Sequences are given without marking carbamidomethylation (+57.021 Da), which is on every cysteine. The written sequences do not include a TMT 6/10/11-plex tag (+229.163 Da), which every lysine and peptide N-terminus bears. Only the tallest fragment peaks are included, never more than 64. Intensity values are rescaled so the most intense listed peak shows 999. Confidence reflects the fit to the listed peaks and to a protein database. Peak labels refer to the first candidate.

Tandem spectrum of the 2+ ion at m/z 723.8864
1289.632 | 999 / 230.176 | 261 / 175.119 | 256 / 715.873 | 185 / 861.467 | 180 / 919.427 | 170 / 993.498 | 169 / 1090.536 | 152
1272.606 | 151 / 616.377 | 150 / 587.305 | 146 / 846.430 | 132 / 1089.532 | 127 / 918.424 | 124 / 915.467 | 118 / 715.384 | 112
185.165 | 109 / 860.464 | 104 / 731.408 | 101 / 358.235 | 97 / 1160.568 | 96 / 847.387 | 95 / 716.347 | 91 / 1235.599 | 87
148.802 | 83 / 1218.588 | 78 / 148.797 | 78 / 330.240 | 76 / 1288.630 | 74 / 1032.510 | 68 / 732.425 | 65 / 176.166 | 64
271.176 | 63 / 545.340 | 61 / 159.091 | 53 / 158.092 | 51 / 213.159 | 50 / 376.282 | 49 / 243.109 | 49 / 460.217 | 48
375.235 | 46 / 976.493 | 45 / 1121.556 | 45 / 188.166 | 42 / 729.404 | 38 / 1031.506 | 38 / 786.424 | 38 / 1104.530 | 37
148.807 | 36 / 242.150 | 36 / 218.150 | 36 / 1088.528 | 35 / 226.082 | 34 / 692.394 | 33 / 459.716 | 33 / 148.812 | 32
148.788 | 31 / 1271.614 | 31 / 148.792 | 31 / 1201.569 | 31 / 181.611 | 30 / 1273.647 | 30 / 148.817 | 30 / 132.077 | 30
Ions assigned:
175.119,y1
860.464,y8
1089.532,y10
358.235,b1
587.305,b3
716.347,b4
847.387,b5
918.424,b6
1031.506,b7
1088.528,b8
158.092,y1-NH3
271.176,y2-NH3
330.240,a1
242.150,internal ALG
1090.536,y10 13C
Possible peptides:
1. QNDEMALGALR | very high
Modified residues: only the fixed ones
Calculated monoisotopic mass: 1445.7500 Da
Error: +5.7 ppm
Share of listed intensity explained: 25%
Bonds covered: 8 of 10
Species: Escherichia coli
Order not fixed by the main ion series: N2-D3, A9-L10

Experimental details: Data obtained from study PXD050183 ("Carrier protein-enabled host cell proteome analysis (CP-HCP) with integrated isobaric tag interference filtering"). Species: Escherichia coli. Conditions of this sample: strain: DH5-alpha; material: cell lysate digest; medium: LB broth. Digest: trypsin. The peptide ions were fragmented by HCD; the mass spectrometer was Orbitrap Fusion.